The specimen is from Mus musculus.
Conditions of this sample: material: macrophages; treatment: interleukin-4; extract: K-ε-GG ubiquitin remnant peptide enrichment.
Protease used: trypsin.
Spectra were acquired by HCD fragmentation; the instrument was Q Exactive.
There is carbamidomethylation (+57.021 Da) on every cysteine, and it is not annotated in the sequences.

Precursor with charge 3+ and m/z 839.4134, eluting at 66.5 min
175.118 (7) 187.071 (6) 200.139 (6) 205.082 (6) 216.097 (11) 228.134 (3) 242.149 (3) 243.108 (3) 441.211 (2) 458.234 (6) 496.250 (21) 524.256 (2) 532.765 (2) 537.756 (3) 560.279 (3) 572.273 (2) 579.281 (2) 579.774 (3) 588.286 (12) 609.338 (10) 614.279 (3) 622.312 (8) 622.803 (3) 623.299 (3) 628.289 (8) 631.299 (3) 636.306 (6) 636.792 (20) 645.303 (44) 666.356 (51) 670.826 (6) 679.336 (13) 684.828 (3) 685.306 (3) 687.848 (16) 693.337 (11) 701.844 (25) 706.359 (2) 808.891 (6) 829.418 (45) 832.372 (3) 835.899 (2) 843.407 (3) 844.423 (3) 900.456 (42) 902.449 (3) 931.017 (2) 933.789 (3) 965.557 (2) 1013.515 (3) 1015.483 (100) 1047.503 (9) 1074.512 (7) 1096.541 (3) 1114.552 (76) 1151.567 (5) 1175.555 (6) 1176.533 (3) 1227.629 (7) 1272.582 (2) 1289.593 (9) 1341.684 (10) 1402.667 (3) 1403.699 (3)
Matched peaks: [(175.118, "y1 +R"), (496.250, "y4 +GTY"), (609.338, "y5 +I"), (666.356, "y6 +G"), (829.418, "y7 +Y"), (900.456, "y8 +A"), (1015.483, "y9 +D"), (1114.552, "y10 +V"), (1227.629, "y11 +I"), (1341.684, "y12 +N"), (216.097, "b2 +TN"), (458.234, "b3 +K(+114.04)"), (706.359, "b5 +FT"), (843.407, "b6 +H"), (1047.503, "b8 +GF"), (524.256, "b8++"), (1175.555, "b9 +Q"), (588.286, "b9++"), (1289.593, "b10 +N"), (645.303, "b10++"), (1402.667, "b11 +I"), (701.844, "b11++"), (808.891, "b13++ +VD"), (1096.541, "y10-H2O"), (441.211, "b3-NH3"), (579.281, "b9-H2O++"), (579.774, "b9-NH3++"), (1272.582, "b10-NH3"), (636.306, "b10-H2O++"), (636.792, "b10-NH3++"), (693.337, "b11-NH3++"), (835.899, "b14-NH3++"), (187.071, "internal-DA"), (200.139, "internal-NI-CO"), (228.134, "internal-NI"), (243.108, "internal-QN")]
Rank 1: TNK(+114.04)FTHGFQNIVDAYGIGTYR
Estimated probability: 99%
Also possible: n/a
Modified residues: a diglycine remnant of ubiquitin on K3; Chemical formula: C113H166N32O34; Calculated mass: 2515.2244 Da; Mass error: -2.4 ppm; Explained intensity: 83%; Bond coverage: 15 of 20; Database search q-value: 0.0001; Protein match: V-type proton ATPase 116 kDa subunit a 1 (Atp6v0a1, Q9Z1G4); Taxon: Mus musculus; Order not fixed by the main ion series: T1-N2, F4-T5, G7-F8, G18-Y20